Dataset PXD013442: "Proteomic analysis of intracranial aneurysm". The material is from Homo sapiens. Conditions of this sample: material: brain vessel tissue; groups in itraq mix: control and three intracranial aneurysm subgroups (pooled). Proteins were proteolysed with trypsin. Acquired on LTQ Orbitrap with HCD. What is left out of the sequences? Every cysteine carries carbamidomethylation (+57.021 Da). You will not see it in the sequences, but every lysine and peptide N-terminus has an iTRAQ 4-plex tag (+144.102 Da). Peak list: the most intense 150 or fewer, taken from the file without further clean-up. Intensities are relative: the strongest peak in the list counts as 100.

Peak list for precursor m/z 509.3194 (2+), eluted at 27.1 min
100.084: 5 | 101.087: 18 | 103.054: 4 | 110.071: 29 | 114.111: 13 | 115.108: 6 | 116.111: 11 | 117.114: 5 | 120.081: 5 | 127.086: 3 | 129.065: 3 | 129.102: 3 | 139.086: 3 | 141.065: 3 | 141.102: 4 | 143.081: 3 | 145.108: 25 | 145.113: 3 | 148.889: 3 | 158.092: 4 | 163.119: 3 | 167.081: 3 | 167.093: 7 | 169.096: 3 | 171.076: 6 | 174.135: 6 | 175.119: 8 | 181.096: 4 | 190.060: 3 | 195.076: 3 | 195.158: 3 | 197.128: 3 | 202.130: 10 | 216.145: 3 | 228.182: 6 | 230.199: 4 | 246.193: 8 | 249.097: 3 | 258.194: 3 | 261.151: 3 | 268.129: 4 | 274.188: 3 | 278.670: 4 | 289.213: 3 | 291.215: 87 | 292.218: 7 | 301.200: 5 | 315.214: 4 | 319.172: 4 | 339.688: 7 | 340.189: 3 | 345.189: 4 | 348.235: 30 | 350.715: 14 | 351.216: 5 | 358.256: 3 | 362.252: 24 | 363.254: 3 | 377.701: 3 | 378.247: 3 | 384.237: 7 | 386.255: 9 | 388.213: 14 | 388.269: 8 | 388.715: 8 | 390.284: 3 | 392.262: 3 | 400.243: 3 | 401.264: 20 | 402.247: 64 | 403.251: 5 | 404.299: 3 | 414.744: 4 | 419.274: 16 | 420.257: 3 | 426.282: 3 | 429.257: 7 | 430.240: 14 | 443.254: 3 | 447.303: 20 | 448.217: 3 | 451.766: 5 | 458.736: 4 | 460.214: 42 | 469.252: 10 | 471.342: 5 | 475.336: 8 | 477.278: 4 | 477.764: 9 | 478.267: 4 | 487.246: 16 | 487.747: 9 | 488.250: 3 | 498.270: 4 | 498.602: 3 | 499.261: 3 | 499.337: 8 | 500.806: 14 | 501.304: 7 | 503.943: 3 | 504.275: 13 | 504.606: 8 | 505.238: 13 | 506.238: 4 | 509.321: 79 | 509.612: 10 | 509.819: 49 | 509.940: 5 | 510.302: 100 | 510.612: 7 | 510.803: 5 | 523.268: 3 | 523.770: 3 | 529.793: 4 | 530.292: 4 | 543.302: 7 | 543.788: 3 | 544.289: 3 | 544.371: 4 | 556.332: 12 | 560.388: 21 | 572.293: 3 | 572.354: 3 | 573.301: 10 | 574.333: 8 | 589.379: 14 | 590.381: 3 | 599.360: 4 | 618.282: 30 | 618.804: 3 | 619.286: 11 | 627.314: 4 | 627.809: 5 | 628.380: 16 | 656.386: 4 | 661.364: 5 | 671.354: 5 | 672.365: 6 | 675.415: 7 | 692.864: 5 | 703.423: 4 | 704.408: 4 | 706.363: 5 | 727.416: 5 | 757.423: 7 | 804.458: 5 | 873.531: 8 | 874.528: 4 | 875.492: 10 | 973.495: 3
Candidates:
1) GLNNLAK	0.99
Formula: C39[13C]6H80N12[15N]2O12; Calculated monoisotopic mass: 1016.6222 Da; Precursor error: +2.0 ppm; Taxon: Homo sapiens; Order not shown by the fragments: none
Assigned peaks: 291.215 y1 +K, 362.252 y2 +A, 475.336 y3 +L, 589.379 y4 +N, 703.423 y5 +N, 202.130 b1 +G, 315.214 b2 +L, 429.257 b3 +N, 543.302 b4 +N, 656.386 b5 +L, 727.416 b6 +A, 274.188 y1-NH3, 572.354 y4-NH3, 400.243 y6-NH3^2, 174.135 a1, 401.264 a3, 500.806 p-NH3^2, 509.321 p^2, 145.108 cleaved tag, 114.111 reporter, 115.108 reporter, 116.111 reporter, 117.114 reporter, 292.218 y1 iso1, 363.254 y2 iso1, 501.304 p-NH3^2 iso1, 509.819 p^2 iso1, 590.381 y4 iso1